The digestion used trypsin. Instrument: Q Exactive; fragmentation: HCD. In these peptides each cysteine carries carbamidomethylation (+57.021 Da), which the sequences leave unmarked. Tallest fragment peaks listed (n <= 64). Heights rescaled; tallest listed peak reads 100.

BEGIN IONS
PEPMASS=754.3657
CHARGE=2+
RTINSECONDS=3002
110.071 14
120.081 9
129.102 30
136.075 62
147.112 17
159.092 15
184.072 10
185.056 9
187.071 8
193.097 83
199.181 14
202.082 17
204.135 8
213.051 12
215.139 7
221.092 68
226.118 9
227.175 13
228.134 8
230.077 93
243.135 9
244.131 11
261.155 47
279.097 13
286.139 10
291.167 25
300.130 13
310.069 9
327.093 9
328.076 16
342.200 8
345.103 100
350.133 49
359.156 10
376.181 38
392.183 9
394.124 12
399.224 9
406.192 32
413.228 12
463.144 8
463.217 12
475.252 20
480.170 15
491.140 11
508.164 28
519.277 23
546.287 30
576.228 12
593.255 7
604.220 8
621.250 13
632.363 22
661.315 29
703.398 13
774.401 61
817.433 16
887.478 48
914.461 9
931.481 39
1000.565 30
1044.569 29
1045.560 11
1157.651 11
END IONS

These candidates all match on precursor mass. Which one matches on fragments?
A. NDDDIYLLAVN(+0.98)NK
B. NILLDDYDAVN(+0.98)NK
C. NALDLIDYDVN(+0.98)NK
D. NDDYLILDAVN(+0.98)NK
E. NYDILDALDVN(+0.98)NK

D, which is NDDYLILDAVN(+0.98)NK. Looking at matched b and y ions, we get 7 for A, 7 for B, 4 for C, 13 for D and 5 for E.

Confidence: 95%
Marked peaks:
345.103  b3
230.077  b2
136.075  imm. Y
774.401  y7
887.478  y8
261.155  y2
376.181  y3
129.102  y1-H2O
546.287  y5
1000.565  y9
661.315  y6
508.164  b4
475.252  y4
147.112  y1
202.082  a2
328.076  b3-NH3
480.170  a4
199.181  internal LI-CO
621.250  b5
279.097  internal DY
227.175  internal LI
394.124  internal DDY
213.051  b2-NH3
244.131  y2-NH3
491.140  b4-NH3
359.156  y3-NH3
286.139  internal DAV
392.183  internal DYL
327.093  b3-H2O
399.224  internal LDAV
604.220  b5-NH3
342.200  internal ILD
187.071  internal DA
593.255  a5